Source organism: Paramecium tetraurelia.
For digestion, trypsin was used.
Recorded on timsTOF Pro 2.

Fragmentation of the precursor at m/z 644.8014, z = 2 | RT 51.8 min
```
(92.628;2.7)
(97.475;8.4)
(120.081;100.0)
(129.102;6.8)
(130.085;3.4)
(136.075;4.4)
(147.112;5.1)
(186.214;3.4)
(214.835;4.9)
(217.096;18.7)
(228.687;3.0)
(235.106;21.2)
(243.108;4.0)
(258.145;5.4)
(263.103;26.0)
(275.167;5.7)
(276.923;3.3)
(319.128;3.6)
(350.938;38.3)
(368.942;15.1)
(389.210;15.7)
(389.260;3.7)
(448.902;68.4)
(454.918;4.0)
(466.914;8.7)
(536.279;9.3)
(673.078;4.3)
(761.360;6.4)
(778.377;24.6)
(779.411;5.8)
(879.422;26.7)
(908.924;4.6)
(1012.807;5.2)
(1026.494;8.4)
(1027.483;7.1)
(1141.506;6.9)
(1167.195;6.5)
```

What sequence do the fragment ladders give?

In neutral form, the 2+ precursor at m/z 644.8014 has a mass of 1287.588 Da.

Stepping through the y ions from the C-terminus, beginning from water plus a proton (19.018):
y1 147.112: +128.094 = K
y2 275.167: +128.055 = Q
y3 389.210: +114.043 = N
y4 536.279: +147.069 = F
y6 778.377: +242.098 = a gap, perhaps N + Q
y7 879.422: +101.045 = T
y8 1026.494: +147.072 = F
y9 1141.506: +115.012 = D
From the last y ion to the intact peptide (MH+): 147.09 = F

Partial sequence: FDFT{242.098}FNQK.

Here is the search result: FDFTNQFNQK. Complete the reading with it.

- NQ: calculated 242.102, observed 242.098
Total: 1287.588 Da calculated, 1287.588 Da from the precursor.

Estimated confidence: 99%
Peak identities: y1 (147.112), y2 (275.167), y3 (389.210), y4 (536.279), y6 (778.377), y7 (879.422), y8 (1026.494), y9 (1141.506), b2 (263.103), y1-H2O (129.102), y1-NH3 (130.085), y2-NH3 (258.145), y6-NH3 (761.360), a2 (235.106), int. NQ (243.108), imm. F (120.081)